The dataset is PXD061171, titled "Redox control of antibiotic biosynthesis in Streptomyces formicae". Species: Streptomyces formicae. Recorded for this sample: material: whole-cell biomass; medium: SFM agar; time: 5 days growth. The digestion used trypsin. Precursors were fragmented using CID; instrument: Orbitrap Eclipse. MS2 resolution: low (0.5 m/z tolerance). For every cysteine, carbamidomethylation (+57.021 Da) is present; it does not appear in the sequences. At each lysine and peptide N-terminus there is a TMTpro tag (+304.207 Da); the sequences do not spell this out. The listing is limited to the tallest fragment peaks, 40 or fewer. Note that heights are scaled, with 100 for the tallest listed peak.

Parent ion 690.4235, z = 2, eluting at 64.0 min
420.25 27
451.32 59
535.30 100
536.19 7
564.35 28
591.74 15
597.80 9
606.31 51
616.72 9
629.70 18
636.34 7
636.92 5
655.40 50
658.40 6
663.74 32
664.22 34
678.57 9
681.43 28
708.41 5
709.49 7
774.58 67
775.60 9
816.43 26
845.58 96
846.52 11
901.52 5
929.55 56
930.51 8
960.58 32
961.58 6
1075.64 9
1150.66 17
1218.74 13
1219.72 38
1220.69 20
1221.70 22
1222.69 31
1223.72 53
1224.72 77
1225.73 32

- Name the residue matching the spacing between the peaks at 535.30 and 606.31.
  The gap equals 71.01 and corresponds to alanine (A), which has a residue mass of 71.04.

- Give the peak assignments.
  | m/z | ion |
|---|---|
| 451.32 | y1+ +K |
| 564.35 | y2+ +I |
| 774.58 | y4+ +PL |
| 845.58 | y5+ +A |
| 960.58 | y6+ +D |
| 420.25 | b1+ +D |
| 535.30 | b2+ +D |
| 606.31 | b3+ +A |
| 816.43 | b5+ +PL |
| 929.55 | b6+ +I |
| 901.52 | a6+ |
| 681.43 | precursor-H2O++ |
| 536.19 | b2+ 13C |
| 775.60 | y4+ 13C |
| 846.52 | y5+ 13C |
| 930.51 | b6+ 13C |
| 961.58 | y6+ 13C |

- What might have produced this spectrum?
  DDAPLIK (almost certain, 99%)